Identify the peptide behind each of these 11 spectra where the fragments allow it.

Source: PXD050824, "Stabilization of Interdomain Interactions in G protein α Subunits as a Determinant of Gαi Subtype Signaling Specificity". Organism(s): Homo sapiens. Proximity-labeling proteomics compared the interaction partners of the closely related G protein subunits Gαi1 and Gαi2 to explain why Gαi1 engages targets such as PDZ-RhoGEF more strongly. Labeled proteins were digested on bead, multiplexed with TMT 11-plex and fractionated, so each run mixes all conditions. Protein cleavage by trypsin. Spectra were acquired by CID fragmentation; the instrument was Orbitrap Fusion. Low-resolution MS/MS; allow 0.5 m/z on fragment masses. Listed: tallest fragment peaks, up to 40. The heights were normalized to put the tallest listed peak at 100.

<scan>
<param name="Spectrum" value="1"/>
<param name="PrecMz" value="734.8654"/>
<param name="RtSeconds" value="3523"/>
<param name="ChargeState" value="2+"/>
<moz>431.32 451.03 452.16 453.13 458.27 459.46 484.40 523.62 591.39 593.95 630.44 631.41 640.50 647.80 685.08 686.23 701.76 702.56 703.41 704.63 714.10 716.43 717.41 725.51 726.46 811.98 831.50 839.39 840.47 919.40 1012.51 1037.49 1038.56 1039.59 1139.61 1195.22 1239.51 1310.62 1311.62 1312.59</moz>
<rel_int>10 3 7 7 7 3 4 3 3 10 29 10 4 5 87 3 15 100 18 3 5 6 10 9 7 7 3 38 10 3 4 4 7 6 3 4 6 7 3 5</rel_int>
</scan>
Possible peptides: no confident match
Observed mass: 1467.716 Da

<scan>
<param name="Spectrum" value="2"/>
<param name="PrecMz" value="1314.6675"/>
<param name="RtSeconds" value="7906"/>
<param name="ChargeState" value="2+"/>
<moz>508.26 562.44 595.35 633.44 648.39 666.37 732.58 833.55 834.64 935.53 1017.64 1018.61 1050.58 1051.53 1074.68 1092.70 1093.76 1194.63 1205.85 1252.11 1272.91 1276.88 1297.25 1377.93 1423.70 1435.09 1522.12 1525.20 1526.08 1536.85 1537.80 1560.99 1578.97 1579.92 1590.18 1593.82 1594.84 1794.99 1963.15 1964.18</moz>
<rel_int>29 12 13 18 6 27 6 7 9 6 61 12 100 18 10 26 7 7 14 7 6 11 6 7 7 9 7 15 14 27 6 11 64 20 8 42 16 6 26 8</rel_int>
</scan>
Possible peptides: none found
Observed mass: 2627.320 Da

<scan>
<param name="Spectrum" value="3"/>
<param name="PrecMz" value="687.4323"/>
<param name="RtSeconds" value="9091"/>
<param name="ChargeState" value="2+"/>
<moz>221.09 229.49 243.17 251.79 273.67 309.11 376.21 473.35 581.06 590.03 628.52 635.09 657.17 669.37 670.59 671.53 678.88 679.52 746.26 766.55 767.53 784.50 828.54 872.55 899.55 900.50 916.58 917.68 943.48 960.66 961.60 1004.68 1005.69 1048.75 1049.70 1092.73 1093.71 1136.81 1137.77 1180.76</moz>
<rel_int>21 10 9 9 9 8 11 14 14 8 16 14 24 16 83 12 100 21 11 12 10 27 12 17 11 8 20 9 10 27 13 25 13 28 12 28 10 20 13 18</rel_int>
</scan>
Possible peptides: no reliable match
Observed mass: 1372.850 Da

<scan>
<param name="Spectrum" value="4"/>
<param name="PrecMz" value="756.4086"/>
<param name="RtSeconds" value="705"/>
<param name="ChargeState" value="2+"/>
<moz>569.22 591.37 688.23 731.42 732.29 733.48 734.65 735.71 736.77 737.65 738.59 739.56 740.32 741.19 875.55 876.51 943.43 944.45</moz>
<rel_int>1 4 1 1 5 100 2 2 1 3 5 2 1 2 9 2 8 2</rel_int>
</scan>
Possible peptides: no confident match
Observed mass: 1510.803 Da

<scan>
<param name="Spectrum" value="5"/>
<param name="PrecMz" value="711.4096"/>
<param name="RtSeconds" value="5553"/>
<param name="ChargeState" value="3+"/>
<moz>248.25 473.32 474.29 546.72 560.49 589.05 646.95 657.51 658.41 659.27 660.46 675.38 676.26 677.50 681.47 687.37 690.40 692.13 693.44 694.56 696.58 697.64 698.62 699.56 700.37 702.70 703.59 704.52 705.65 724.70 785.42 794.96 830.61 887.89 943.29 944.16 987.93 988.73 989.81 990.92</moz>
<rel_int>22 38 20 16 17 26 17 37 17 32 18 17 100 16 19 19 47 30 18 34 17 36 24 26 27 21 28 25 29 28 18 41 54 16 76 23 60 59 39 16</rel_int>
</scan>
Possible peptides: no reliable match
Observed mass: 2131.207 Da

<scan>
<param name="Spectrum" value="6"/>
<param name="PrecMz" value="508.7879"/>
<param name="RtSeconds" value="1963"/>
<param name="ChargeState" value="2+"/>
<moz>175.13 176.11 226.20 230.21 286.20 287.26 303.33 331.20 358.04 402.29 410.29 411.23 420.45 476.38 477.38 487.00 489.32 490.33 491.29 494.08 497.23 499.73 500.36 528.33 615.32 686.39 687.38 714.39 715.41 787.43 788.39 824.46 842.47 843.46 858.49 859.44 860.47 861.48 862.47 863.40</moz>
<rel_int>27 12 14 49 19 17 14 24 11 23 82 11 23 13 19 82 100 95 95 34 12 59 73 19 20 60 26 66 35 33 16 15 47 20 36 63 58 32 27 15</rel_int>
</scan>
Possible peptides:
1. [TMT6plex]-TASPQQR	0.70
2. none of these	0.30
Observed mass: 1015.561 Da
Labelled peaks: 489.32 is b3+ | 714.39 is b5+ | 686.39 is y6+ | 499.73 is p-H2O++ | 842.47 is b6+ | 715.41 is b5+ iso1 | 175.13 is y1+ | 687.38 is y6+ iso1 | 331.20 is b1+ | 402.29 is b2+ | 615.32 is y5+ | 843.46 is b6+ iso1 | 286.20 is y2-NH3+ | 528.33 is y4+ | 824.46 is b6-H2O+ | 303.33 is a1+ or y2+

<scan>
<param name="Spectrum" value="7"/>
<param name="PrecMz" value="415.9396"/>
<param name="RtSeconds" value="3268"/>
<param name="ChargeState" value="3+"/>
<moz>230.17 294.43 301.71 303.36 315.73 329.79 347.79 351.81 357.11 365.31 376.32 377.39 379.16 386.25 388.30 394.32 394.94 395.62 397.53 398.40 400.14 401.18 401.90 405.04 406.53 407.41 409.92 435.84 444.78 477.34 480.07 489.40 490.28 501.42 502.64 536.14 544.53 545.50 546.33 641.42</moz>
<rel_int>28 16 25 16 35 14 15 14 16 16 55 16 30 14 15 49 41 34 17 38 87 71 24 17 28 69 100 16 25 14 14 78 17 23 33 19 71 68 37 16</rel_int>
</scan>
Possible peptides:
1. [TMT6plex]-RSLGNIK[TMT6plex]	0.60
2. none of these	0.40
Observed mass: 1244.797 Da
Labelled peaks: 409.92 is p-H2O+++ | 489.40 is y2+ | 376.32 is y1+ | 379.16 is b5++ | 490.28 is y2+ iso1 | 377.39 is y1+ iso1 | 435.84 is b6++ | 386.25 is b1+

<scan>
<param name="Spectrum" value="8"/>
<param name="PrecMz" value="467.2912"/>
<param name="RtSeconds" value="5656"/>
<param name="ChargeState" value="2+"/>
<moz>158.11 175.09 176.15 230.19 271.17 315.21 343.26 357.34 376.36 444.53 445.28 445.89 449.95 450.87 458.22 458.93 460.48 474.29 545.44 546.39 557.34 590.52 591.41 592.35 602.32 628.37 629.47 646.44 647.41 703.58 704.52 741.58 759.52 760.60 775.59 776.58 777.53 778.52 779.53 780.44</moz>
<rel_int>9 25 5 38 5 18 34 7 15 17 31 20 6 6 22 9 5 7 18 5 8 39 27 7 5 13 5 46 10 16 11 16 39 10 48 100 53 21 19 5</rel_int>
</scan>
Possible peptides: unknown
Observed mass: 932.568 Da

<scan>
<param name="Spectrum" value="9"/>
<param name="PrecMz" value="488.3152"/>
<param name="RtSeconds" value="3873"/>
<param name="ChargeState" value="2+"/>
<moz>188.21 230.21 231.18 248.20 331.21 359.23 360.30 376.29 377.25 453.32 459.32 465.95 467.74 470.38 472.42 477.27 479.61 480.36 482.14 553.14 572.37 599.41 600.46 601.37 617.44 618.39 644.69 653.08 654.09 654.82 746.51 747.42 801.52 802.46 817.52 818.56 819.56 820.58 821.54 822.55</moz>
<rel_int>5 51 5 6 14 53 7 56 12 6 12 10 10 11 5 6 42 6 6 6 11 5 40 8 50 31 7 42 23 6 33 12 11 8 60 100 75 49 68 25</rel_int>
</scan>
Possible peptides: not identified
Observed mass: 974.616 Da

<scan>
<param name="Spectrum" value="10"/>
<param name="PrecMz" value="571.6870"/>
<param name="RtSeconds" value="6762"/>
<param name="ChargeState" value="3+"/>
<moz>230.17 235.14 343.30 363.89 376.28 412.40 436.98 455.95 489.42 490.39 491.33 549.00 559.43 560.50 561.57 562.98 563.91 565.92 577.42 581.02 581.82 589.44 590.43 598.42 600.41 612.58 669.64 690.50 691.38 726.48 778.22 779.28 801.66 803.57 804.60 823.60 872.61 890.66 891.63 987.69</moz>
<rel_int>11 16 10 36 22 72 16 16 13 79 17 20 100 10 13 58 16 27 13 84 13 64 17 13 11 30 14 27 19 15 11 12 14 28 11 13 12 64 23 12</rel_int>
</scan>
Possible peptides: none found
Observed mass: 1712.039 Da

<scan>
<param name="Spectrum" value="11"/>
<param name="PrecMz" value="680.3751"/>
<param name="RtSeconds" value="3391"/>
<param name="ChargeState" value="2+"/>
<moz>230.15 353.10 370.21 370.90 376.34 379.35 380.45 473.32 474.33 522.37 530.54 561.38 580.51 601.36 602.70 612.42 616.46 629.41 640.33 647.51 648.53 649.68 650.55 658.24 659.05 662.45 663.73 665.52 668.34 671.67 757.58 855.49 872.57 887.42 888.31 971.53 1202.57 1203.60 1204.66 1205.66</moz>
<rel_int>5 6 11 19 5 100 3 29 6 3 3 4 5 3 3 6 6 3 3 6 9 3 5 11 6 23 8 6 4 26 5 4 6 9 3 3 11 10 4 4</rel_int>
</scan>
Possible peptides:
1. [Acetyl]-SATSVDQRPK[TMT6plex]	0.98
Protein: YTH domain-containing family protein 3 (YTHDF3, Q7Z739); Observed mass: 1358.736 Da; Residues whose order the peaks leave open: S1-A2, T3-S4
Labelled peaks: 473.32 is y2+ | 671.67 is p-H2O++ | 887.42 is b8+ | 872.57 is y5+ | 474.33 is y2+ iso1 | 612.42 is y3-NH3+ | 757.58 is y4+ | 376.34 is y1+ | 580.51 is y8++ | 855.49 is y5-NH3+ | 629.41 is y3+ | 888.31 is b8+ iso1 | 971.53 is y6+